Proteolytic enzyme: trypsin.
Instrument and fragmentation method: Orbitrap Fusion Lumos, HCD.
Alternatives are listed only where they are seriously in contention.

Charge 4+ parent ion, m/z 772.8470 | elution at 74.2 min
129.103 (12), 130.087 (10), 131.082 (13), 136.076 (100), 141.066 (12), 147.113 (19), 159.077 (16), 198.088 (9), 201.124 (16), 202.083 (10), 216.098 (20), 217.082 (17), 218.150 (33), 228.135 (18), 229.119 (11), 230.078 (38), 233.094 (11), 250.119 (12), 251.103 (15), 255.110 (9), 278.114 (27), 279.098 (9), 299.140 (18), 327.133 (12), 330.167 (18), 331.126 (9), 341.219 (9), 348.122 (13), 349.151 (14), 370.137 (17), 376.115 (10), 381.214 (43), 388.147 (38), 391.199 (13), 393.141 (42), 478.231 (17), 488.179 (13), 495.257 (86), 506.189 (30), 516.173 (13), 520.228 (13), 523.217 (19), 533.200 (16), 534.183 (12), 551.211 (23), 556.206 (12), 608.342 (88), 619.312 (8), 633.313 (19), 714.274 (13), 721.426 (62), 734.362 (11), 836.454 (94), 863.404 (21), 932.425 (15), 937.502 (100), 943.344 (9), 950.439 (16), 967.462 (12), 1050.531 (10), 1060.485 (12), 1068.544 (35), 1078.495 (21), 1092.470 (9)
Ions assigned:
129.103 y1-H2O+
130.087 y1-NH3+
131.082 a2+
136.076 Imm-Y
141.066 b2-H2O+
147.113 y1+
159.077 b2+
198.088 int TN-H2O
201.124 y2-NH3+
202.083 int ND-CO
216.098 int TN
217.082 int ES
218.150 y2+
228.135 int IN
229.119 int DL
230.078 int ND
233.094 int MT
250.119 int YN-CO
251.103 int DY-CO
255.110 b3-H2O+
278.114 int YN
279.098 int DY
299.140 int YY-CO
327.133 int YY
330.167 int TDL
331.126 int TND
341.219 int LIN
348.122 int MTD
349.151 int NYA
370.137 b4-H2O+
381.214 y3+
388.147 b4+
391.199 int INY
393.141 int NDY
478.231 y4-NH3+
495.257 y4+
520.228 int PNGNH
523.217 a5+
533.200 b5-H2O+
534.183 b5-NH3+
551.211 b5+
556.206 int NDYY
608.342 y5+
633.313 y11-H2O++
714.274 b6+
721.426 y6+
836.454 y7+
937.502 y8+
943.344 b8+
1050.531 y9-H2O+
1068.544 y9+
Assignment: GTNDYYNDPNGNHLTESQMTDLINYAK (99%)
Theoretical neutral mass: 3087.3516 Da
Error: +2.4 ppm
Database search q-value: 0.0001
Residues the ladder does not order: G1-T2, N3-D4, N7-D8, P9-Q18